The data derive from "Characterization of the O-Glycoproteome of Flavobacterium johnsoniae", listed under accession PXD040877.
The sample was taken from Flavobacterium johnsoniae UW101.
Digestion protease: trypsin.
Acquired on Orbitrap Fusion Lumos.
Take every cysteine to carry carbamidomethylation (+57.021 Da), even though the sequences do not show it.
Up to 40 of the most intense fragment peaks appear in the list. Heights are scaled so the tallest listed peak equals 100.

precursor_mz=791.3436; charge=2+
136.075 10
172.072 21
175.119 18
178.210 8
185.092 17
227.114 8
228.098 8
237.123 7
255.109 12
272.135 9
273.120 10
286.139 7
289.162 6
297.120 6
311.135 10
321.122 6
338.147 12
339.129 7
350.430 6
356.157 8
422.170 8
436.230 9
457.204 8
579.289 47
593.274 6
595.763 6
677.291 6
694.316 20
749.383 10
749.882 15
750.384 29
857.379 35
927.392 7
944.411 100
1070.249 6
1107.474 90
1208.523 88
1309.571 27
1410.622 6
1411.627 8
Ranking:
1) GNTTTYSYDE[+14.0157]FNR: strong, 90%
Chemical formula: C68H96N18O26
Monoisotopic mass: 1580.6743 Da
Precursor error: -1.1 ppm
Bonds covered: 11 of 12
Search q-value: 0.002
Precursor neutral mass: 1580.673 Da
Fragment ions:
| m/z | ion |
|---|---|
| 944.411 | y7 |
| 1107.474 | y8 |
| 1208.523 | y9 |
| 579.289 | y4 |
| 857.379 | y6 |
| 1309.571 | y10 |
| 172.072 | b2 |
| 694.316 | y5 |
| 175.119 | y1 |
| 255.109 | b3-H2O |
| 273.120 | b3 |
| 136.075 | imm Y |
| 272.135 | y2-NH3 |
| 436.230 | y3 |
| 457.204 | b5-H2O |
| 1411.627 | y11 iso1 |
| 356.157 | b4-H2O |
| 927.392 | y7-NH3 |
| 1410.622 | y11 |
| 677.291 | y5-NH3 |
| 595.763 | y9-H2O^2+ |
| 289.162 | y2 |